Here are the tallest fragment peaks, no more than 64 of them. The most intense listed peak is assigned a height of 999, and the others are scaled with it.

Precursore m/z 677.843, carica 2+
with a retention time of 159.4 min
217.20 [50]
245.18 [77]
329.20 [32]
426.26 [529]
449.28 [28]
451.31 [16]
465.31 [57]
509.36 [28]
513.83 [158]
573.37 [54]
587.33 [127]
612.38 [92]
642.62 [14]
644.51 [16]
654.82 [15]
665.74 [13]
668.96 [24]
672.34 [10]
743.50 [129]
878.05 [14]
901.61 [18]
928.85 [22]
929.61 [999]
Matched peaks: 929.61 b6 | 426.26 y3 | 513.83 b7++ | 743.50 b5 | 587.33 b8++ | 612.38 y4 | 465.31 b6++ | 329.20 y2 | 509.36 b3 | 668.96 precursor-H2O++ | 672.34 b4
Likeliest peptide: (+229.16)-HAAYAWPFY
Assignment confidence: 99%
PTMs: a TMT 6/10/11-plex tag on the N-terminus
Chemical formula: C66[13C]4H88N13[15N]O14
Calculated monoisotopic mass: 1353.6709 Da
Explained intensity: 87%
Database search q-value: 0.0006
Order taken from the database: H1-A3

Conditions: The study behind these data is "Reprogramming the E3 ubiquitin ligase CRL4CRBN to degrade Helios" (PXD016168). Sample source (organism): Homo sapiens. Sample conditions: run type: fraction series; strain: Jurkat; material: cells; health: T-cell acute lymphoblastic leukemia cell line; time: 4 hours; tmt channels: vehicle (DMSO) x3, ALV1 1 µM, ALV2 1 µM; fraction: 20. The proteins underwent trypsin digestion. MS2 spectra: CID, acquired on Orbitrap Fusion Lumos. Fragment m/z values are accurate only to about 0.5.